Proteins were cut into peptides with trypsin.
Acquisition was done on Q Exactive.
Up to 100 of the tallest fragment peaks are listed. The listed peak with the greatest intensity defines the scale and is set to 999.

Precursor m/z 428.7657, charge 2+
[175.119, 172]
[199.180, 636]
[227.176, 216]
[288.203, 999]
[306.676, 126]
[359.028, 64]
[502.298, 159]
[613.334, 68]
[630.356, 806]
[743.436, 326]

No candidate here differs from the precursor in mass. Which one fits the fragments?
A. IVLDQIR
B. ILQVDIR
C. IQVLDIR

B

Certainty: 0.99
Peak assignments: 288.203 y2, 630.356 y5, 199.180 a2, 743.436 y6, 227.176 b2, 175.119 y1, 502.298 y4, 306.676 y5-H2O++, 613.334 y5-NH3